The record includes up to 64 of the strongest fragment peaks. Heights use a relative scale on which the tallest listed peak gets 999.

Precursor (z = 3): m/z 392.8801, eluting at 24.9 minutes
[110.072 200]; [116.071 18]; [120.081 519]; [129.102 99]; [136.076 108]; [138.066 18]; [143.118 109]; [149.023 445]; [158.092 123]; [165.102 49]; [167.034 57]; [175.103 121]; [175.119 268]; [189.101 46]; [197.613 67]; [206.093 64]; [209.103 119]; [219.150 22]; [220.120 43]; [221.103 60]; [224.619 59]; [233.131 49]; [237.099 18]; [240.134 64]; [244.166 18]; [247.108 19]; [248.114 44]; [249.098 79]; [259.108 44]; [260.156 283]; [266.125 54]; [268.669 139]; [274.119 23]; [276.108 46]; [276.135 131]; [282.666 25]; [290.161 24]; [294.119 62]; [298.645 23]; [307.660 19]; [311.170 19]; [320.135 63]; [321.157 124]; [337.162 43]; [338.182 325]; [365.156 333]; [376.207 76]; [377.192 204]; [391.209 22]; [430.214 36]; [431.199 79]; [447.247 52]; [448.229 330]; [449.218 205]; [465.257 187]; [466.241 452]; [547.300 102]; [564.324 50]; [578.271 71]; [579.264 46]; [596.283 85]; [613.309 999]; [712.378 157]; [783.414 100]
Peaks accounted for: y1 at 175.119, y2 at 338.182, y3 at 466.241, y4 at 613.309, y5 at 712.378, y6 at 783.414, b3++ at 197.613, b4 at 465.257, b4++ at 233.131, b5 at 564.324, b5++ at 282.666, y1-NH3 at 158.092, y2-NH3 at 321.157, y3-NH3 at 449.218, y4-NH3 at 596.283, y4-NH3++ at 298.645, b2-NH3 at 240.134, b2-H2O++ at 120.081, b3-H2O at 376.207, b3-NH3 at 377.192, b3-NH3++ at 189.101, b4-H2O at 447.247, b4-NH3 at 448.229, b4-NH3++ at 224.619, b5-NH3 at 547.300, internal HA at 209.103, internal QH at 266.125, internal FQ at 276.135, internal QHA at 337.162, imm H at 110.072, imm Y at 136.076
Peptide candidates:
* KQHAVFQYR | 99%
Modifications: none
Formula: C54H81N17O13
Monoisotopic mass: 1175.6200 Da
Matched intensity: 67%
Cleavages seen: 6 of 8
Precursor neutral mass: 1175.618 Da
Order not fixed by the main ion series: K1-H3

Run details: The sample was obtained from Homo sapiens. The fragments were produced by HCD.